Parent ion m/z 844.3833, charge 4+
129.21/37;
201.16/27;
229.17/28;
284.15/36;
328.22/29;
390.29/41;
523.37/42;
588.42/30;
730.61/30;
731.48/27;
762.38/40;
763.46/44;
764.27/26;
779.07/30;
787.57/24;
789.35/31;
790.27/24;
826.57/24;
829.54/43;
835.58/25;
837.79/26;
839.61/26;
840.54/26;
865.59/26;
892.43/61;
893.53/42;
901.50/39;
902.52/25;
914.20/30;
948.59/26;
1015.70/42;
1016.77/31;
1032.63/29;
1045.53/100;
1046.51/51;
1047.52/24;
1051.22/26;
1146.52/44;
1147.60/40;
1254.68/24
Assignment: DHNC[+57.0215]HN[+0.9840]LPEGVADLTQIDVNVQDHFWDGK - tentative; alternatively DHN[+0.9840]C[+57.0215]HNLPEGVADLTQIDVNVQDHFWDGK - tentative
Positional isomers that this scan does not fully resolve.
Species: Homo sapiens
Observed mass: 3373.504 Da
Annotation under the best match: y1-H2O = 129.21, b6(2+) = 390.29, b10(2+) = 588.42, y12(2+) or b13(2+) = 730.61, b14(2+) = 787.57, y6 = 789.35, b15(2+) = 837.79, b7 = 892.43, b7+i = 893.53, y15(2+) = 901.50, y17(2+) = 1015.70, y8 = 1032.63, y18(2+) = 1051.22

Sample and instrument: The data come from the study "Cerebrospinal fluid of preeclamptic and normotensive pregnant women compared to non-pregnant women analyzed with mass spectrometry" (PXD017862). Sampled organism(s): Homo sapiens. Conditions of this sample: material: cerebrospinal fluid. The protease used was trypsin. Setup: Orbitrap Fusion Lumos, HCD. Fragment m/z values are accurate only to about 0.5.